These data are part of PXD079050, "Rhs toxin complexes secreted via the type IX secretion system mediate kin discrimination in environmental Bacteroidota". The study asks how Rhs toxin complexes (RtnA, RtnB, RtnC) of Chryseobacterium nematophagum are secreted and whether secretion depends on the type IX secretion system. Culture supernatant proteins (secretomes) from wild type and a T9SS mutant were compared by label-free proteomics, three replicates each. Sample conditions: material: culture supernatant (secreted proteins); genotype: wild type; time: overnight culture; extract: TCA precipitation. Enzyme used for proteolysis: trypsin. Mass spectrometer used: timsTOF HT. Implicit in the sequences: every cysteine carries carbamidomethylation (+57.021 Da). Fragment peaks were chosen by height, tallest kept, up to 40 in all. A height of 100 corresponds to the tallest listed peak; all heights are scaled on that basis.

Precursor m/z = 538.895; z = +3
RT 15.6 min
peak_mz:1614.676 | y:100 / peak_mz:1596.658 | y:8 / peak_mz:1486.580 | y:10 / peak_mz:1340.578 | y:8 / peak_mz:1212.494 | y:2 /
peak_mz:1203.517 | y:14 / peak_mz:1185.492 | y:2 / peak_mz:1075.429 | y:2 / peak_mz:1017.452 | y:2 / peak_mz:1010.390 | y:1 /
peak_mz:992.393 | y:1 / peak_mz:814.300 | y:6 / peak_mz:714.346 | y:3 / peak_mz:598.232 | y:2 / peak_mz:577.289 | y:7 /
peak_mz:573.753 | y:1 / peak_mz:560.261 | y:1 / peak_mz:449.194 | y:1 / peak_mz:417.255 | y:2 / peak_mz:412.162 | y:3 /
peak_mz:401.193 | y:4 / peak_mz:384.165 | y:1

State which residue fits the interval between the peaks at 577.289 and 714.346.
The observed gap, 137.057, agrees with the residue mass of histidine (H), 137.059.

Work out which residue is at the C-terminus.
Lysine, i.e. K.

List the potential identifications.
{"[-17.0265]-QYHGETDSHCNRK": "99%"}

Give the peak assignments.
  384.165 a_3
  401.193 y_6++
  412.162 b_3
  417.255 y_3
  560.261 y_4-NH3
  573.753 y_9++
  577.289 y_4
  598.232 b_5
  714.346 y_5
  814.300 b_7
  1017.452 y_8
  1203.517 y_10
  1340.578 y_11
  1614.676 prec

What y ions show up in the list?
y3, y4, y5, y6, y8, y9, y10 and y11.

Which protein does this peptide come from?
Triosephosphate isomerase (tpiA, A0A3M7L7U7), residues 101 to 113.